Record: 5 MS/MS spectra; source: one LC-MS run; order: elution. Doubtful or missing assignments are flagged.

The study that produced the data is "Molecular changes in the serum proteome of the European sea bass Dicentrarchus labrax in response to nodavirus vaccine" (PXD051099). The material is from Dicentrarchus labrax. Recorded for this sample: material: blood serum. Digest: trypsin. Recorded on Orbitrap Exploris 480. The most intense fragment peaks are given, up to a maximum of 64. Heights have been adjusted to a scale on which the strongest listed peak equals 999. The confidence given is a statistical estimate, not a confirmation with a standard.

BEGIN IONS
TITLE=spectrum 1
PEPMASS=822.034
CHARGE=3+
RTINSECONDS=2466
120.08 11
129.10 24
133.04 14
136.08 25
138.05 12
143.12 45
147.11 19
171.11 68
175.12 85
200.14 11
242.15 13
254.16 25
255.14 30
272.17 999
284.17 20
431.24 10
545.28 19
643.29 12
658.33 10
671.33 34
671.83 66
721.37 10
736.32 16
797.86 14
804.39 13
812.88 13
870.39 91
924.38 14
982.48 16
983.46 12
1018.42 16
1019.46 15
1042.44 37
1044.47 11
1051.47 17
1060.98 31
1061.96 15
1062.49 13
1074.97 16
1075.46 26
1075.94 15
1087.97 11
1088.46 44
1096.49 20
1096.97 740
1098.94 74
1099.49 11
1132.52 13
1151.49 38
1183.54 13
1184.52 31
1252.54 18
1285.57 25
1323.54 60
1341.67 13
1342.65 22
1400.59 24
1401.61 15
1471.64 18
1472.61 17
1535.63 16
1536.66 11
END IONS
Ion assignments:
- y1 +R, 175.12
- y2 +P, 272.17
- y13^2, 797.86
- b7, 870.39
- b9 +GD, 1042.44
- b18^2, 1096.97
- y2-18, 254.16
- y2-17, 255.14
- b11-17, 1252.54
- b18-17^2, 1088.46
- a2, 200.14
- imm. C(cam), 133.04
- imm. Y, 136.08
Match: NLC[+57.0215]RNPDGDRAPWC[+57.0215]YTTDPR, 0.60

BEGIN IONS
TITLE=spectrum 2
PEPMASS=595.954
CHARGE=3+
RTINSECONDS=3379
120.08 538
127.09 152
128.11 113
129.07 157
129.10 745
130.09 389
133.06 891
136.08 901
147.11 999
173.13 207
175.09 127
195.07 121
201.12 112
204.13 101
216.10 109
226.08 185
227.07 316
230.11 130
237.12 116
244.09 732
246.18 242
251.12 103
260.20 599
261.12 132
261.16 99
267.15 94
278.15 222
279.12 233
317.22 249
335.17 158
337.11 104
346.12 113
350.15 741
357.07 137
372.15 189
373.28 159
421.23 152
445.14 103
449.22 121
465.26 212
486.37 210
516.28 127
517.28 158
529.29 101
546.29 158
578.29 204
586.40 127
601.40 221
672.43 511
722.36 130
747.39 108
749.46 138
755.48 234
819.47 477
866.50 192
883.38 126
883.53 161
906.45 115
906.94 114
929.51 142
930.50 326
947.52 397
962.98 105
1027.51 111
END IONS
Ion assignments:
- y1 +K, 147.11
- y2 +V, 246.18
- y3^2 +V, 173.13
- y6 +AVA, 586.40
- y7 +Y, 749.46
- b3 +C[+57.0215]AN, 346.12
- y1-18, 129.10
- y1-17, 130.09
- imm. Y, 136.08
Match: C[+57.0215]ANPGEASSYYAVAVVK, 0.90
Modifications: carbamidomethylation on C1 | Elemental formula: C78H120N20O26S | Share of listed intensity explained: 24% | From protein: Serotransferrin (C3TVB1)
Looks chimeric with: DQQM[+15.9949]ADLILK (2+, m/z 595.81): b2 244.09, y2 260.20, b3 372.15, y3 373.28, y4 486.37, y5 601.40, y6 672.43, y7 819.47, y8 947.52

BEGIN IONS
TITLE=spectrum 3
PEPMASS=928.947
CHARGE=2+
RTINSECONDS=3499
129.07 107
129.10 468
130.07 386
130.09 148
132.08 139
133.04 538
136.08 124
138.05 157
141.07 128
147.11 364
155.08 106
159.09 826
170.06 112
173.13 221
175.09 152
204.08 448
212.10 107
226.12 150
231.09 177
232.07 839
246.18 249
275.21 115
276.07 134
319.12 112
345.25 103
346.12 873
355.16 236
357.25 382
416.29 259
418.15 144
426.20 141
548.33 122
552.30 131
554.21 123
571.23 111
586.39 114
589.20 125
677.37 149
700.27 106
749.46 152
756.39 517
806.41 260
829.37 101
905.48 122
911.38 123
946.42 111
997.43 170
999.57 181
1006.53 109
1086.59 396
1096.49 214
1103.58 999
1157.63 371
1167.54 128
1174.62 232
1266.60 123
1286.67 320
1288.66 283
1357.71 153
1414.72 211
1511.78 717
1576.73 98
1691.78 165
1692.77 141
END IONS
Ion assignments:
- y1 +K, 147.11
- y2 +V, 246.18
- y3 +V, 345.25
- y4 +A, 416.29
- y6 +AV, 586.39
- y7 +Y, 749.46
- y10 +SSY, 1086.59
- y11 +A, 1157.63
- y12 +E, 1286.67
- y13 +A, 1357.71
- y14 +G, 1414.72
- y15 +P, 1511.78
- y15^2, 756.39
- b2 +C[+57.0215]A, 232.07
- b3 +N, 346.12
- b6 +PGA, 571.23
- b7 +E, 700.27
- y1-18, 129.10
- y1-17, 130.09
- b6-17, 554.21
- b17-18, 1692.77
- a1, 133.04
- a2, 204.08
- internal GA, 129.07
- internal PG, 155.08
- internal NP, 212.10
- internal PGA, 226.12
- internal PGAE, 355.16
- internal PGAEA, 426.20
- imm. Y, 136.08
Match: C[+57.0215]ANPGAEASSYYAVAVVK, 0.99
Modifications: carbamidomethylation on C1 | Elemental formula: C81H125N21O27S | Share of listed intensity explained: 55% | From protein: Serotransferrin (A0A8C4EL87)

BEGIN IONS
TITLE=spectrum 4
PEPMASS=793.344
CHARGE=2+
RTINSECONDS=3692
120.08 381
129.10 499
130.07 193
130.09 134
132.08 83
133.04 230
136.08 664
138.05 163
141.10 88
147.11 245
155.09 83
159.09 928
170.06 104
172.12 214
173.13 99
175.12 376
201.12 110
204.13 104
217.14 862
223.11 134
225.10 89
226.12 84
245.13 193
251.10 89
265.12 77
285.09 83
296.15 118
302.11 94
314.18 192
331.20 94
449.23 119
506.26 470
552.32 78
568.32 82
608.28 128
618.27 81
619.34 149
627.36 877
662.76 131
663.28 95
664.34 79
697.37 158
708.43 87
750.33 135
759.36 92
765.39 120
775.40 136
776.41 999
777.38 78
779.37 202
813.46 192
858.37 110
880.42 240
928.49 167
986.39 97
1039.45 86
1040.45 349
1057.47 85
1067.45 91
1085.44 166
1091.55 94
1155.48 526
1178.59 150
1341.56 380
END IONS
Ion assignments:
- y1 +K, 147.11
- y2 +G, 204.13
- y5 +SGT, 449.23
- y6 +G, 506.26
- y7 +I, 619.34
- y8 +C[+57.0215], 779.37
- y9 +T, 880.42
- y10 +C[+57.0215], 1040.45
- y11 +D, 1155.48
- y12 +W, 1341.56
- b2 +MI, 245.13
- y1-18, 129.10
- y1-17, 130.09
- y12-17^2, 662.76
- a2, 217.14
- imm. C(cam), 133.04
- imm. W, 159.09
Match: MIWDC[+57.0215]TC[+57.0215]IGSGTGK, 0.99
Modifications: carbamidomethylation on C5 and carbamidomethylation on C7 | Elemental formula: C65H104N18O22S3 | Share of listed intensity explained: 42% | From protein: Uncharacterized protein (A0A8P4KDQ9)

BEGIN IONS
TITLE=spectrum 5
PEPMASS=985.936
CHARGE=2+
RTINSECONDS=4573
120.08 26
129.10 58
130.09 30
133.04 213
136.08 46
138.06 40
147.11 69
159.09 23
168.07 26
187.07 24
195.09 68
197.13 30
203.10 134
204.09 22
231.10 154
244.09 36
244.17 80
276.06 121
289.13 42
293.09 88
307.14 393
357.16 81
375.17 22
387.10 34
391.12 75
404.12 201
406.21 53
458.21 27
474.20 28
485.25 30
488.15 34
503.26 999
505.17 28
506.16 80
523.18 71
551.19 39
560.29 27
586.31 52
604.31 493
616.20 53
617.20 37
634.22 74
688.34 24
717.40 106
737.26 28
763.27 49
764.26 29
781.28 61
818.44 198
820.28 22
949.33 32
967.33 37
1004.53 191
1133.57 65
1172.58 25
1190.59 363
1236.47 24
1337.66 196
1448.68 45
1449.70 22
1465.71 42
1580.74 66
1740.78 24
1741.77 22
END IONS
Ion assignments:
- y1 +K, 147.11
- y6, 818.44
- y12, 1580.74
- b2 +DQ, 244.09
- b3 +M[+15.9949], 391.12
- y1-18, 129.10
- y1-17, 130.09
- b4-64, 474.20
- imm. F, 120.08
Match: DQM[+15.9949]FVEEEEEEERKK, 0.40